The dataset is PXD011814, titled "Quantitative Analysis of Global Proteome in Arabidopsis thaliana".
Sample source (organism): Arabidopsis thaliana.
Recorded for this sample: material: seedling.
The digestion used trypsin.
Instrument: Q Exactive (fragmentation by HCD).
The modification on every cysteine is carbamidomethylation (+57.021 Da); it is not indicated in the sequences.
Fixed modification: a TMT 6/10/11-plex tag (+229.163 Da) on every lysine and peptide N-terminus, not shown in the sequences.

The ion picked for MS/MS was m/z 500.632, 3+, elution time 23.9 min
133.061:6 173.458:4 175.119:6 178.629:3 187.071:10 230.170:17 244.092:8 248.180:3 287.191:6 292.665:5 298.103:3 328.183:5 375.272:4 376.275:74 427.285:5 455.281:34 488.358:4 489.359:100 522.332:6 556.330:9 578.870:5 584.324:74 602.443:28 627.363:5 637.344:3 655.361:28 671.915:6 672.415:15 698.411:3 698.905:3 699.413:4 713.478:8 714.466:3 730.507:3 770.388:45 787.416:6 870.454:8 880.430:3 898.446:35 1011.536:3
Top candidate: GPAEADQLLK
ID confidence: near certain
Formula: C61[13C]8H116N14[15N]2O20 | Measured neutral mass: 1498.874 Da
Interpreted peaks: internal AD (187.071), whole tag (230.170), internal DQ (244.092), b1 (287.191), y1 (376.275), a3 (427.285), b3 (455.281), y2 (489.359), a4 (556.330), b4 (584.324), y3 (602.443), a5 (627.363), b5-18 (637.344), b5 (655.361), y4-17 (713.478), y4 (730.507), b6 (770.388), a7 (870.454), b7-18 (880.430), b7 (898.446), b8 (1011.536)